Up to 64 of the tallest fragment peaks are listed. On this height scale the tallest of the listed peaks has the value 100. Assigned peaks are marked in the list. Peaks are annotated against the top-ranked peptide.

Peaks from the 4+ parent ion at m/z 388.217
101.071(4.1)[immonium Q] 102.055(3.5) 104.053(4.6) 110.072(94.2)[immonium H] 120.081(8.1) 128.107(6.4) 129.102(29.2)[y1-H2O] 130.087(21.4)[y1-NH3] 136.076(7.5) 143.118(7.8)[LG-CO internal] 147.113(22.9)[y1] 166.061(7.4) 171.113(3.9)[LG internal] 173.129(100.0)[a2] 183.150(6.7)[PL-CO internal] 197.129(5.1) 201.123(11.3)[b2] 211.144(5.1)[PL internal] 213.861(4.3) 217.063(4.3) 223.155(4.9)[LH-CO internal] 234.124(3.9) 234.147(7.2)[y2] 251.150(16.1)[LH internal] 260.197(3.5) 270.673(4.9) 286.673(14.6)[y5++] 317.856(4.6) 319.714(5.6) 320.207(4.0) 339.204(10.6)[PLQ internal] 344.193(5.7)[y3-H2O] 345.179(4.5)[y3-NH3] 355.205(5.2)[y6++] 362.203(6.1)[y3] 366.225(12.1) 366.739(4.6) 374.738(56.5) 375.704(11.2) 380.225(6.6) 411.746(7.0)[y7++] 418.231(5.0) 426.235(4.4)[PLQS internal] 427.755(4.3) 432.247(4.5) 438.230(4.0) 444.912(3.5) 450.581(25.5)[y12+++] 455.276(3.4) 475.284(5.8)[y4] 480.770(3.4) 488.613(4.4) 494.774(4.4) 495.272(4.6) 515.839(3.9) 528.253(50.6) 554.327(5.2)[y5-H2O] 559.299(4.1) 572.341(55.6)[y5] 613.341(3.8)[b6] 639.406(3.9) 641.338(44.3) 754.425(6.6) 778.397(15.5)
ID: SLGRAQDLHPLQSK (secure)
Theoretical neutral mass: 1548.8372 Da
Backbone bonds with an ion: 9 of 13
Protein: Nesprin-1 (Syne1, Q6ZWR6)
Location: 1830-1843
Taxon: Mus musculus

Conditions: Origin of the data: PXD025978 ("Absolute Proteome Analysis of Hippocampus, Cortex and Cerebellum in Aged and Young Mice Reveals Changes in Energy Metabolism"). Organism(s): Mus musculus. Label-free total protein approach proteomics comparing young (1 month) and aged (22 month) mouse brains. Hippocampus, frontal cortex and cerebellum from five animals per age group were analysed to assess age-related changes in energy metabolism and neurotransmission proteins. Sample conditions: strain: C57BL/10J; extract: SDS lysate, MED FASP LysC and trypsin digest. Digestion protease: trypsin. Spectra were recorded on Q Exactive HF using HCD fragmentation.